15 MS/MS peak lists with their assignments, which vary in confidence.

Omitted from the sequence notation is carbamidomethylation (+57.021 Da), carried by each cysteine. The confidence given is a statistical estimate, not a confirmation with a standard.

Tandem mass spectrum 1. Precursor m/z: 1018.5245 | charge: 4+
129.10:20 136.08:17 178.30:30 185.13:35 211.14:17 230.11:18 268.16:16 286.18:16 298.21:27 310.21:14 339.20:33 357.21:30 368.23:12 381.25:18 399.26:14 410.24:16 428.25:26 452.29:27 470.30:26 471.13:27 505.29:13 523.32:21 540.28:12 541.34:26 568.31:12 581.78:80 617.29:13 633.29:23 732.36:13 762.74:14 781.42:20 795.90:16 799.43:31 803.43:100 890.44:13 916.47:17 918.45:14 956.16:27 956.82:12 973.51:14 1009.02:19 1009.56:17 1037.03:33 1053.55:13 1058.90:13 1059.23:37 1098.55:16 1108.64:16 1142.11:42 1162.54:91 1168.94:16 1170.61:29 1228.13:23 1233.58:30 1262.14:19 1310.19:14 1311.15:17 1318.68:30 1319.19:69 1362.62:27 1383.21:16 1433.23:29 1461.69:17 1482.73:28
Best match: LALTAAGSNPLVTQLS(+79.97)NGPLGALLEKVEAPM(+15.99)DPTTELSR
ID confidence: 0.98
Calculated monoisotopic mass: 4070.0647 Da | Precursor mass error: +1.0 ppm | Species: Arabidopsis thaliana | Order taken from the database: L1-A2, G7-N9, P10-V12, T13-N17, P19-L20, G21-L23, L24-K26, P30-M31, P33-R39
Peak identities: y7 at 803.43 | y8 at 918.45 | y10 at 1162.54 | y10^2 at 581.78 | y11 at 1233.58 | y11^2 at 617.29 | y12 at 1362.62 | y13 at 1461.69 | y16^2 at 916.47 | y19^2 at 1037.03 | y21^2 at 1142.11 | y22^2 at 1170.61 | b2 at 185.13 | b3 at 298.21 | b4 at 399.26 | b5 at 470.30 | b6 at 541.34 | b9 at 799.43 | b12 at 1108.64 | y10-64 at 1098.55 | y24-98^2 at 1262.14 | y25-98^2 at 1318.68 | y27-98^2 at 1433.23 | b4-18 at 381.25 | b5-18 at 452.29 | b6-18 at 523.32 | b9-18 at 781.42 | internal PL at 211.14 | internal TQ at 230.11 | internal GPL at 268.16 | internal ALT at 286.18 | internal PLV at 310.21 | internal PLGA at 339.20 | internal EKV at 357.21 | internal KVEA at 428.25 | y25-98^2 M+1 at 1319.19

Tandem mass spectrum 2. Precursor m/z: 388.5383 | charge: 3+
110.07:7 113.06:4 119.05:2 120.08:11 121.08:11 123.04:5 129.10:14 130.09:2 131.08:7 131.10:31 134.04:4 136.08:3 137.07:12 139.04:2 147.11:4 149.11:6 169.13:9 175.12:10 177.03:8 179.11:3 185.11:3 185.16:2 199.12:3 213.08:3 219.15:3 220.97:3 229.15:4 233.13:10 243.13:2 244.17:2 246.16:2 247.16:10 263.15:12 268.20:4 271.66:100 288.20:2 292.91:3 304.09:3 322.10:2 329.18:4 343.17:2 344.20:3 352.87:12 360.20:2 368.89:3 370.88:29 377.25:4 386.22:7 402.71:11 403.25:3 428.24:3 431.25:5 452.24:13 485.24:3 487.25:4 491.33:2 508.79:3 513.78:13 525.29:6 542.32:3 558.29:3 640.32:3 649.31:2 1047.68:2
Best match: M(+15.99)LVFDPNRR
ID confidence: 0.99
Calculated monoisotopic mass: 1162.5917 Da | Precursor mass error: +1.2 ppm | Order taken from the database: P6-R8
Peak identities: y1 at 175.12 | y4 at 542.32 | y4^2 at 271.66 | y5^2 at 329.18 | y6^2 at 402.71 | y7^2 at 452.24 | y8^2 at 508.79 | b3 at 360.20 | y3-17 at 428.24 | y4-17 at 525.29 | y4-17^2 at 263.15 | y5-17 at 640.32 | b5-64 at 558.29 | a2 at 233.13 | imm. F at 120.08

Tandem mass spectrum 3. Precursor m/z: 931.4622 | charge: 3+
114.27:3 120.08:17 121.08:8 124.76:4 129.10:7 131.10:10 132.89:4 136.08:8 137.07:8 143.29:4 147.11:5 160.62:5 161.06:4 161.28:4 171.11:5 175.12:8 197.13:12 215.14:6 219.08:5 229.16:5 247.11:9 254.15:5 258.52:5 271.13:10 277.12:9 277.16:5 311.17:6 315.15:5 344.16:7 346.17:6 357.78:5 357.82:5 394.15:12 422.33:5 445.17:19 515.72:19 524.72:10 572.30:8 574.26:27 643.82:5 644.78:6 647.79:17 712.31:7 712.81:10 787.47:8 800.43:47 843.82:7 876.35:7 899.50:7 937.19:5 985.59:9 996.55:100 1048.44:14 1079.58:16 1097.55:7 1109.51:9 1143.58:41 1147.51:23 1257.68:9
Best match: no confident match

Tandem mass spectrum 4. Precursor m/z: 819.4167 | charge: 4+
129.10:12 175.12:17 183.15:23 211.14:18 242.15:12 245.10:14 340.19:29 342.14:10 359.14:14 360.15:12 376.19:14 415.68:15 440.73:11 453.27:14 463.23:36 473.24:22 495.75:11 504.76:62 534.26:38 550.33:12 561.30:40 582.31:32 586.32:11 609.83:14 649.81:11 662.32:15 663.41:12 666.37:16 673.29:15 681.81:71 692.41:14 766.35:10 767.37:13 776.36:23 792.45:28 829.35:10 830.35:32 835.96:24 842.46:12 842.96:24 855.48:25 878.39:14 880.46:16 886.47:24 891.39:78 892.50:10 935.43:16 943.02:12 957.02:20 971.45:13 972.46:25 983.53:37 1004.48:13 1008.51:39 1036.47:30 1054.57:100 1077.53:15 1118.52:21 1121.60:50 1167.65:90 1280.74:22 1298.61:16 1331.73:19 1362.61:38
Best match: HKVSEGELQIPLPLELEPM(+15.99)NIDNQASGSGR
ID confidence: 0.99
Calculated monoisotopic mass: 3273.6300 Da | Precursor mass error: +2.4 ppm | Species: Arabidopsis thaliana | Order taken from the database: H1-E7, P13-E15, P18-M19, G27-G29
Peak identities: y1 at 175.12 | y4 at 376.19 | y5 at 463.23 | y6 at 534.26 | y7 at 662.32 | y8 at 776.36 | y9 at 891.39 | y10 at 1004.48 | y11 at 1118.52 | y13 at 1362.61 | y13^2 at 681.81 | y18^2 at 972.46 | y20^2 at 1077.53 | b7 at 767.37 | b8 at 880.46 | b8^2 at 440.73 | b9 at 1008.51 | b9^2 at 504.76 | b10 at 1121.60 | b10^2 at 561.30 | b11^2 at 609.83 | b12 at 1331.73 | b12^2 at 666.37 | b15^2 at 835.96 | b16^2 at 892.50 | b17^2 at 957.02 | y13-64 at 1298.61 | y13-64^2 at 649.81 | y13-17^2 at 673.29 | b9-18^2 at 495.75 | internal IP-28 at 183.15 | internal IP at 211.14 | internal LQ at 242.15 | internal PM(+15.99) at 245.10 | internal PLE at 340.19 | internal PM(+15.99)N at 359.14 | internal LPLE at 453.27 | internal PLPLE at 550.33 | internal PLELE at 582.31 | internal PLPLEL at 663.41

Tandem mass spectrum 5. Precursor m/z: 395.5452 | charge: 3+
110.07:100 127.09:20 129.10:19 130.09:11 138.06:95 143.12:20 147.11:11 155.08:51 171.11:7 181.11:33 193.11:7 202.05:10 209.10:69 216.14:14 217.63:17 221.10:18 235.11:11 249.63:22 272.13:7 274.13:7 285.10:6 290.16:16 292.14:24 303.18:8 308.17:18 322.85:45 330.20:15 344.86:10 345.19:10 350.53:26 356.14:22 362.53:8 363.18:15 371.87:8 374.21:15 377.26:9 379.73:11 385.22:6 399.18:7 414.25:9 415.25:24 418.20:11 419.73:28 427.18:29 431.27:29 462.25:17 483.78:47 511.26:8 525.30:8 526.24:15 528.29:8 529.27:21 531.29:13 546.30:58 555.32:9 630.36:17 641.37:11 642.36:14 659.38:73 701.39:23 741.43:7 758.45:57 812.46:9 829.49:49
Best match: AM(+15.99)HAVIDRQK
ID confidence: 0.99
Calculated monoisotopic mass: 1183.6132 Da | Precursor mass error: +0.5 ppm | Species: Arabidopsis thaliana | Order taken from the database: R8-Q9
Peak identities: y1 at 147.11 | y3 at 431.27 | y3^2 at 216.14 | y4 at 546.30 | y5 at 659.38 | y5^2 at 330.20 | y6 at 758.45 | y6^2 at 379.73 | y7 at 829.49 | y7^2 at 415.25 | y8^2 at 483.78 | y8^3 at 322.85 | y9^3 at 371.87 | b3 at 356.14 | b4 at 427.18 | b5 at 526.24 | y1-18 at 129.10 | y1-17 at 130.09 | y3-17 at 414.25 | y4-18 at 528.29 | y4-17 at 529.27 | y5-18 at 641.37 | y5-17 at 642.36 | y6-17 at 741.43 | y7-17 at 812.46 | b2-64 at 155.08 | b3-64 at 292.14 | b4-64 at 363.18 | b5-64 at 462.25 | a4 at 399.18 | precursor-64^3 at 374.21 | internal AV-28 at 143.12 | internal AV at 171.11 | internal HA-28 at 181.11 | internal HA at 209.10 | internal DR at 272.13 | internal M(+15.99)H at 285.10 | internal HAV at 308.17 | internal IDR at 385.22 | imm. H at 110.07

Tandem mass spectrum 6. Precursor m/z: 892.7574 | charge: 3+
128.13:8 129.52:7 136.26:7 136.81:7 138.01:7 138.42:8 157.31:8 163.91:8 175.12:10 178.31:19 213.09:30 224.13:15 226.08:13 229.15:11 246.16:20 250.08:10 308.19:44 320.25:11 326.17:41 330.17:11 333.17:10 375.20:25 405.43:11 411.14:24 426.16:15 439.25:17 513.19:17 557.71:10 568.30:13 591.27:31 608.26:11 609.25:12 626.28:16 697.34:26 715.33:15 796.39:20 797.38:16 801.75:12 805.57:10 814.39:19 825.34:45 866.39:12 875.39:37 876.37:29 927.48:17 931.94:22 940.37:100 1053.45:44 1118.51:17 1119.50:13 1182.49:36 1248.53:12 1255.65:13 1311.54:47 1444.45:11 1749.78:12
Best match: ENEASLAVLPDLLEELDSM(+15.99)SEEAR
ID confidence: 0.99
Calculated monoisotopic mass: 2675.2484 Da | Precursor mass error: +0.7 ppm | Species: Arabidopsis thaliana | Order taken from the database: E1-A7, P10-L13, S18-M19, S20-E21
Peak identities: y1 at 175.12 | y2 at 246.16 | y3 at 375.20 | y5 at 591.27 | y7 at 825.34 | y8 at 940.37 | y9 at 1053.45 | y10 at 1182.49 | y11 at 1311.54 | y15 at 1749.78 | y15^2 at 875.39 | y16^2 at 931.94 | b7 at 715.33 | b8 at 814.39 | b9 at 927.48 | y8-64 at 876.37 | y15-18^2 at 866.39 | b2-18 at 226.08 | b4-18 at 426.16 | b5-18 at 513.19 | b6-18 at 626.28 | b8-18 at 796.39 | internal PD at 213.09 | internal LPD at 326.17 | internal LPDL at 439.25 | internal PDLLE at 568.30 | internal PDLLEE at 697.34 | b8-18 M+1 at 797.38

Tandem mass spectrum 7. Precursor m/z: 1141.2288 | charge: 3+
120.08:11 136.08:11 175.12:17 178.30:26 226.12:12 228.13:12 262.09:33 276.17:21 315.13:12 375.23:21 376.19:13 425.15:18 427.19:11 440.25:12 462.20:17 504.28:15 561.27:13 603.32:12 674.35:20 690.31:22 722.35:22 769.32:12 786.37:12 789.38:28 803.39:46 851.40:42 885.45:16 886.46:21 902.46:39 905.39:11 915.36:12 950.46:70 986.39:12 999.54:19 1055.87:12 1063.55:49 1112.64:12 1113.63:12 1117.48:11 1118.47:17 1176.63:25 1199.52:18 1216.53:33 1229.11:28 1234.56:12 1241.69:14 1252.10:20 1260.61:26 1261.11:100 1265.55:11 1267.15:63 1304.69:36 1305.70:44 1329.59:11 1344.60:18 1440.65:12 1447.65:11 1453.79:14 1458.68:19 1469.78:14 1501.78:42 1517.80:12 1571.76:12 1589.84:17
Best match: IADQFVEVPGGTNNNNYANVQLIVEM(+15.99)AEVTR
ID confidence: 0.99
Calculated monoisotopic mass: 3420.6620 Da | Precursor mass error: +0.8 ppm | Order taken from the database: I1-V6, P9-A18, N19-V20, M26-A27
Peak identities: y1 at 175.12 | y2 at 276.17 | y3 at 375.23 | y4 at 504.28 | y6 at 722.35 | y7 at 851.40 | y8 at 950.46 | y9 at 1063.55 | y10 at 1176.63 | y11 at 1304.69 | y13 at 1517.80 | y23^2 at 1260.61 | b6 at 674.35 | b7 at 803.39 | b8 at 902.46 | y8-64 at 886.46 | y9-64 at 999.54 | y10-64 at 1112.64 | y13-64 at 1453.79 | y23-17^2 at 1252.10 | b7-17 at 786.37 | b8-17 at 885.45 | internal ADQ at 315.13 | internal FVE at 376.19 | internal PGGTN at 427.19 | internal ADQF at 462.20 | imm. F at 120.08 | imm. Y at 136.08 | y10-64 M+1 at 1113.63 | y11 M+1 at 1305.70

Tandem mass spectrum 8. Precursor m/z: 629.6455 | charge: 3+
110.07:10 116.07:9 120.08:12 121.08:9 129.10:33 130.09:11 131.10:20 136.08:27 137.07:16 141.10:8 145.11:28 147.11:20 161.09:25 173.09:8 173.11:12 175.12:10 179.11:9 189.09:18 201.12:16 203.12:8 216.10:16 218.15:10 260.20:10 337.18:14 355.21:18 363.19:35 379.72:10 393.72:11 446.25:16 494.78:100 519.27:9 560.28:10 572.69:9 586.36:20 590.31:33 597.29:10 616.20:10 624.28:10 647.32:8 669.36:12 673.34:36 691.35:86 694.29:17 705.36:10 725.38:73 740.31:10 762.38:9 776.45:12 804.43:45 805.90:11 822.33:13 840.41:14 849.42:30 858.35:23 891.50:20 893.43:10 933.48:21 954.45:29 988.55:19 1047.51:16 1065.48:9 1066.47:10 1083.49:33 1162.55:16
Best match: RASFGATIENDPCIHAK
ID confidence: 0.99
Calculated monoisotopic mass: 1885.9105 Da | Precursor mass error: +2.2 ppm | Species: Arabidopsis thaliana | Order taken from the database: R1-G5, P12-I14
Peak identities: y1 at 147.11 | y2 at 218.15 | y3 at 355.21 | y6 at 725.38 | y6^2 at 363.19 | y7 at 840.41 | y8 at 954.45 | y9 at 1083.49 | b5 at 519.27 | b6 at 590.31 | b7 at 691.35 | b8 at 804.43 | b9 at 933.48 | b11 at 1162.55 | y1-18 at 129.10 | y1-17 at 130.09 | y2-17 at 201.12 | y9-18 at 1065.48 | y9-17 at 1066.47 | b7-18 at 673.34 | b7-18^2 at 337.18 | b8-18^2 at 393.72 | a8 at 776.45 | internal AT at 173.09 | imm. H at 110.07 | imm. F at 120.08

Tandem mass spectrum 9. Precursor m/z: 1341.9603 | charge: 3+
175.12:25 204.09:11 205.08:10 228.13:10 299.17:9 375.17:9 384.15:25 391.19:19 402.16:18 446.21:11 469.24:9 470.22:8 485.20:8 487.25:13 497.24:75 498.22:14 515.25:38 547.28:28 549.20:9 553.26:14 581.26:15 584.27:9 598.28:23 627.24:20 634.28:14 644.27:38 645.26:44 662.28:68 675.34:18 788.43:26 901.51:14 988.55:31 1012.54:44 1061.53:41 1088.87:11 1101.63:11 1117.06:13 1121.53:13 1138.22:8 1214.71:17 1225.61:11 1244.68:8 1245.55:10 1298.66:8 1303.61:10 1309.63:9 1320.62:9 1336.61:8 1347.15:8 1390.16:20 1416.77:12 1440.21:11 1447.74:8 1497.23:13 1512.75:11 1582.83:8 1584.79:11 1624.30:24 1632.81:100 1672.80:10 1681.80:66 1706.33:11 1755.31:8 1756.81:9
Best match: unidentified

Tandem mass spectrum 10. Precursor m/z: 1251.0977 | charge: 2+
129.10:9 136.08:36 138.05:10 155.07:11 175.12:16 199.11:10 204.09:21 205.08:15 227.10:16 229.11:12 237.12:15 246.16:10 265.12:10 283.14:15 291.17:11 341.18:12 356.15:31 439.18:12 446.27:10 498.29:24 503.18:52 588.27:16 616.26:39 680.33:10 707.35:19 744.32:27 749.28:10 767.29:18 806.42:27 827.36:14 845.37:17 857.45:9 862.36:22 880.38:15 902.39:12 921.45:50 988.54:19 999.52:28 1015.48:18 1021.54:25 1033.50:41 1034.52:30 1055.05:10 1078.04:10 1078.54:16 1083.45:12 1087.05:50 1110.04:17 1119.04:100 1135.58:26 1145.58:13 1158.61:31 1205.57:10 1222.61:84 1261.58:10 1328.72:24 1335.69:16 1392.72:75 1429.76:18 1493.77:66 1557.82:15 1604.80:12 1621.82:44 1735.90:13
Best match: TYPEEM(+15.99)IQTGISTIDVM(+15.99)NSIAR
ID confidence: 0.99
Calculated monoisotopic mass: 2500.1825 Da | Precursor mass error: -0.7 ppm | Order taken from the database: T1-Y2, P3-M6, M17-N18, S19-I20
Peak identities: y1 at 175.12 | y2 at 246.16 | y4 at 446.27 | y6 at 707.35 | y7 at 806.42 | y8 at 921.45 | y9 at 1034.52 | y10 at 1135.58 | y11 at 1222.61 | y12 at 1335.69 | y13 at 1392.72 | y14 at 1493.77 | y15 at 1621.82 | y20^2 at 1119.04 | b2 at 265.12 | b6 at 767.29 | b7 at 880.38 | y8-64 at 857.45 | y11-64 at 1158.61 | y13-64 at 1328.72 | y14-64 at 1429.76 | y15-64 at 1557.82 | y15-17 at 1604.80 | y20-64^2 at 1087.05 | y20-18^2 at 1110.04 | b6-18 at 749.28 | b7-18 at 862.36 | b11-18 at 1261.58 | a2 at 237.12 | internal PE-28 at 199.11 | internal PE at 227.10 | internal PEE at 356.15 | internal PEEM(+15.99) at 503.18 | internal PEEM(+15.99)I at 616.26 | internal PEEM(+15.99)IQ at 744.32 | imm. Y at 136.08

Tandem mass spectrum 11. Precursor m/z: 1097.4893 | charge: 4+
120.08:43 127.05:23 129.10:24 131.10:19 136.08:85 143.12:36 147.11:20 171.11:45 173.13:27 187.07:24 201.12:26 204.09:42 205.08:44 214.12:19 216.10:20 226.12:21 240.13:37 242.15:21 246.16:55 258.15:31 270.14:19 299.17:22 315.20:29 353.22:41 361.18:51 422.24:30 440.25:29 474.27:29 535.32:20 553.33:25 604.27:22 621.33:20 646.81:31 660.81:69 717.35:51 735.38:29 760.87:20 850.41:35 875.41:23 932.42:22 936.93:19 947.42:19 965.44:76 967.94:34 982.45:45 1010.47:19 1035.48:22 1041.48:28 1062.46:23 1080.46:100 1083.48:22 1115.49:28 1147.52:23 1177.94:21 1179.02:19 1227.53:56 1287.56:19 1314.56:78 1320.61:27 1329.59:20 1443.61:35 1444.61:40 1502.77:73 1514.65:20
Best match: SSDKEREVM(+15.99)EIISNNDAFM(+15.99)QVTTTNAESFDDDNFIDAR
ID confidence: 0.99
Calculated monoisotopic mass: 4385.9176 Da | Precursor mass error: +2.4 ppm | Species: Arabidopsis thaliana | Order taken from the database: S1-E10, N14-D16, M19-Q20, V21-T23, T24-N25, A37-R38
Peak identities: y2 at 246.16 | y3 at 361.18 | y4 at 474.27 | y5 at 621.33 | y6 at 735.38 | y7 at 850.41 | y8 at 965.44 | y9 at 1080.46 | y10 at 1227.53 | y11 at 1314.56 | y12 at 1443.61 | y13 at 1514.65 | b10^2 at 604.27 | b11 at 1320.61 | b11^2 at 660.81 | b12^2 at 717.35 | b13^2 at 760.87 | b16^2 at 932.42 | b17^2 at 967.94 | b18^2 at 1041.48 | b20^2 at 1179.02 | b23^2 at 1329.59 | y8-18 at 947.42 | y9-18 at 1062.46 | internal IS-28 at 173.13 | internal DA at 187.07 | internal IS at 201.12 | internal TN at 216.10 | internal KE-18 at 240.13 | internal KE at 258.15 | imm. F at 120.08 | y12 M+1 at 1444.61

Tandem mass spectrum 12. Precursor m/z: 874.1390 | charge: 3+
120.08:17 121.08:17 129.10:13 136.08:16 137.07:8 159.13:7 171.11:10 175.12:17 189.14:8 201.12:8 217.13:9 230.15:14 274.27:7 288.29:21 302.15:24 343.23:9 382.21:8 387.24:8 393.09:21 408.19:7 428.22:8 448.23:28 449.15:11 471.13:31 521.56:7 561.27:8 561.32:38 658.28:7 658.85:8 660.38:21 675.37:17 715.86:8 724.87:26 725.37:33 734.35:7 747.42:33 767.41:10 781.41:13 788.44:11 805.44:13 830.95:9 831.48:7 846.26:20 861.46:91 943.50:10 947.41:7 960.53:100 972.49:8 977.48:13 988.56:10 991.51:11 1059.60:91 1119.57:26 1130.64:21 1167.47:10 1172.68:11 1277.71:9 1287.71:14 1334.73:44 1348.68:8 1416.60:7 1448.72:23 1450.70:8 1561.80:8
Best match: TKLYEGLADQLTDIVVNSVLCIR
ID confidence: 0.99
Calculated monoisotopic mass: 2619.3942 Da | Precursor mass error: +0.4 ppm | Order taken from the database: T1-K2, Y4-L7, A8-D9, L11-T12, C21-I22
Peak identities: y1 at 175.12 | y3 at 448.23 | y4 at 561.32 | y5 at 660.38 | y6 at 747.42 | y7 at 861.46 | y8 at 960.53 | y9 at 1059.60 | y10 at 1172.68 | y11 at 1287.71 | b2 at 230.15 | b3 at 343.23 | b7 at 805.44 | b9 at 991.51 | b10 at 1119.57 | b13 at 1448.72 | b13^2 at 724.87 | b14 at 1561.80 | b14^2 at 781.41 | b15^2 at 830.95 | y8-17 at 943.50 | b13-18^2 at 715.86 | internal GL at 171.11 | internal LADQ at 428.22 | imm. Y at 136.08 | b13^2 M+1 at 725.37

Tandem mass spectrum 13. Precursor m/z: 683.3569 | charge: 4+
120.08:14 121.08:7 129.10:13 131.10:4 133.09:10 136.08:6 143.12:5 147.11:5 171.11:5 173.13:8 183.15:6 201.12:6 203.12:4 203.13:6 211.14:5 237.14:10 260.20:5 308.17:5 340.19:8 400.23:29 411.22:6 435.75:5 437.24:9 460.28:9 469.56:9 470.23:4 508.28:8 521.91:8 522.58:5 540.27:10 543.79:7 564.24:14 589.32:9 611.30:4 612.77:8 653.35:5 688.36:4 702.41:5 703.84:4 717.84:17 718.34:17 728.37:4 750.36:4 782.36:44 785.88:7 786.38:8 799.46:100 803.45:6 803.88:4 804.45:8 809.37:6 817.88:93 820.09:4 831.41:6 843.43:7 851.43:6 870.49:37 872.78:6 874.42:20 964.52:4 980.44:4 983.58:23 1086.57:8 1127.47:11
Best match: VHAAQKDDDM(+15.99)PPIEAILAPLEAELK
ID confidence: 0.99
Calculated monoisotopic mass: 2729.3946 Da | Precursor mass error: +1.4 ppm | Order taken from the database: V1-H2, A4-D9, P12-I13, A22-E23
Peak identities: y1 at 147.11 | y2 at 260.20 | y4 at 460.28 | y5 at 589.32 | y6 at 702.41 | y7 at 799.46 | y7^2 at 400.23 | y8 at 870.49 | y8^2 at 435.75 | y9 at 983.58 | b2 at 237.14 | b3 at 308.17 | b9 at 980.44 | b10 at 1127.47 | b10^2 at 564.24 | b11^2 at 612.77 | b13^2 at 717.84 | b14^2 at 782.36 | b14^3 at 521.91 | b15^2 at 817.88 | b16^2 at 874.42 | y1-18 at 129.10 | b15-17^2 at 809.37 | internal PI-28 at 183.15 | internal PI at 211.14 | internal PIE at 340.19 | internal PIEA at 411.22 | internal PPIE at 437.24 | internal PPIEA at 508.28 | internal PLEAE at 540.27 | internal PLEAEL at 653.35 | b13^2 M+1 at 718.34

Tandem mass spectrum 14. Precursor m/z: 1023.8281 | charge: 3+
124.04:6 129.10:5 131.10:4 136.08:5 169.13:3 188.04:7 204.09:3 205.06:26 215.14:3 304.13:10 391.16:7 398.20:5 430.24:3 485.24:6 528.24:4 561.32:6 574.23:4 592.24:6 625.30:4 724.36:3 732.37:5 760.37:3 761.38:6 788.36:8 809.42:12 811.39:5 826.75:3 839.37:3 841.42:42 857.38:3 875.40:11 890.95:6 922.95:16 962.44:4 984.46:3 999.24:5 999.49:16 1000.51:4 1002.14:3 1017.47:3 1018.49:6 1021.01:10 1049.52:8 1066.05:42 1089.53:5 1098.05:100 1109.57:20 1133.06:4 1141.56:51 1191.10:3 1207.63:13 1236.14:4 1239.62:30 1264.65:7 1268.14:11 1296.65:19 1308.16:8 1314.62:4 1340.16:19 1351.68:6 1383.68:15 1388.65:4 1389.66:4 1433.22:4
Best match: GM(+15.99)VSSGGPVSPGPVYPGGRPGAGGLM(+15.99)PGMPGTR
ID confidence: 0.50
Competing matches: GM(+15.99)VSSGGPVSPGPVYPGGRPGAGGLMPGM(+15.99)PGTR, 0.45
Positional isomers that this scan does not fully resolve.
Species: Arabidopsis thaliana
Peak identities for the leading candidate: y4 at 430.24 | y14 at 1314.62 | y18^2 at 841.42 | y19^2 at 922.95 | y21^2 at 1021.01 | y22^2 at 1049.52 | y23^2 at 1098.05 | y24^2 at 1141.56 | y25^2 at 1191.10 | y26^2 at 1239.62 | y27^2 at 1268.14 | y28^2 at 1296.65 | y29^2 at 1340.16 | y30^2 at 1383.68 | y31^2 at 1433.22 | b2 at 205.06 | b3 at 304.13 | b4 at 391.16 | b7 at 592.24 | b9 at 788.36 | b10 at 875.40 | b15 at 1388.65 | y18-64^2 at 809.42 | y19-64^2 at 890.95 | y23-64^2 at 1066.05 | y24-64^2 at 1109.57 | y24-17^2 at 1133.06 | y26-64^2 at 1207.63 | y27-64^2 at 1236.14 | y28-64^2 at 1264.65 | y29-64^2 at 1308.16 | y30-64^2 at 1351.68 | b7-64 at 528.24 | b7-18 at 574.23 | b8-64 at 625.30 | b9-64 at 724.36 | b10-64 at 811.39 | b10-18 at 857.38 | a9 at 760.37 | imm. Y at 136.08 | b15 M+1 at 1389.66

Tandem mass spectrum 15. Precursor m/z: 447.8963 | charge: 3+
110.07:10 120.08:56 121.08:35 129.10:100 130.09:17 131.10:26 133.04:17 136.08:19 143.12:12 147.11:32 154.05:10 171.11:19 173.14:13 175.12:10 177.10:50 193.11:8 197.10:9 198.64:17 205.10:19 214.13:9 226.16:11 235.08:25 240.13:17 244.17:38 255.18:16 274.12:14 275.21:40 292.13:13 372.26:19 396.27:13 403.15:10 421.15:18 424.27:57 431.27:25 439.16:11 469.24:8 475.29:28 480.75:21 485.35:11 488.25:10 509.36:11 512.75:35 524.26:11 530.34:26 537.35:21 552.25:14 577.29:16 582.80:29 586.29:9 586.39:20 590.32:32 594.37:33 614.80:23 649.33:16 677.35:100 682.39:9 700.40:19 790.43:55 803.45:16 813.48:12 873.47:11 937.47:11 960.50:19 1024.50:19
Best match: IGFSM(+15.99)ISDAEKK
ID confidence: 0.99
Calculated monoisotopic mass: 1340.6646 Da | Precursor mass error: +1.8 ppm | Species: Arabidopsis thaliana | Order taken from the database: A9-E10
Peak identities: y1 at 147.11 | y2 at 275.21 | y4 at 475.29 | y5 at 590.32 | y6 at 677.35 | y7 at 790.43 | y8 at 937.47 | y8^2 at 469.24 | y9 at 1024.50 | y9^2 at 512.75 | y10^2 at 586.29 | y11^2 at 614.80 | b2 at 171.11 | b5 at 552.25 | y1-18 at 129.10 | y1-17 at 130.09 | y8-64 at 873.47 | y9-64 at 960.50 | y9-64^2 at 480.75 | y11-64^2 at 582.80 | b5-64 at 488.25 | a2 at 143.12 | a5 at 524.26 | internal GFS-18 at 274.12 | internal GFS at 292.13 | internal SDAE at 403.15 | internal GFSM(+15.99) at 439.16 | imm. F at 120.08

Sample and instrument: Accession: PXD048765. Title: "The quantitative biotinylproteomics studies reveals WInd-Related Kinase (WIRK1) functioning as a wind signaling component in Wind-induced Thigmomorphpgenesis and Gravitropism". Organism: Arabidopsis thaliana. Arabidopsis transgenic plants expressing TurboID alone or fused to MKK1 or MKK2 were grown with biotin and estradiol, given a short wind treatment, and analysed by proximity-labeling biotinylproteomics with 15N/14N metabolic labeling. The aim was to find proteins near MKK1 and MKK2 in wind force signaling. The instrument was Orbitrap Fusion Lumos.